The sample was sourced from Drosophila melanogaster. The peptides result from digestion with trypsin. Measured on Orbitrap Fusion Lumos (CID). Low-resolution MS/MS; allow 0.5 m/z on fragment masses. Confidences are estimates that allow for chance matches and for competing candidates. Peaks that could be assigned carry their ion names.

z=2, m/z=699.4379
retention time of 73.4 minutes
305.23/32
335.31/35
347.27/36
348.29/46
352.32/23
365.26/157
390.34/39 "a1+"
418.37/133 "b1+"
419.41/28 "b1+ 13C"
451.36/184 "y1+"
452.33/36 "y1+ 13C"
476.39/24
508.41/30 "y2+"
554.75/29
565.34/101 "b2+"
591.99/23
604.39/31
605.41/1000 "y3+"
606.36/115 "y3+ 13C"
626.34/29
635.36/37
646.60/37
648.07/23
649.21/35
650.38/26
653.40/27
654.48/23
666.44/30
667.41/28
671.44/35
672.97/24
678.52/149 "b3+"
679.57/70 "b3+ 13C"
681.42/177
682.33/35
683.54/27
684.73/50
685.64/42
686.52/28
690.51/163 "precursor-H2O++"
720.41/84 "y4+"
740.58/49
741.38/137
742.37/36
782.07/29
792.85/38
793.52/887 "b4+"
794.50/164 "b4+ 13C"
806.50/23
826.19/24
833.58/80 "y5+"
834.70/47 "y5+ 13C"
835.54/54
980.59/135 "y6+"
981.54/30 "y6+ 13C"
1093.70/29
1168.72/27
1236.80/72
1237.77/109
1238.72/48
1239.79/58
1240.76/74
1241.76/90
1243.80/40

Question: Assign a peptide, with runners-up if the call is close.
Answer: {"(+304.21)-LFIDPGK(+304.21)": "99%"}

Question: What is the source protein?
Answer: H/ACA ribonucleoprotein complex subunit 1 (Gar1, Q7KVQ0), residues 141 to 147.

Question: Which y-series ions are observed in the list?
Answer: y1, y2, y3, y4, y5 and y6.

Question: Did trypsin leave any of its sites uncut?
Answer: It has none.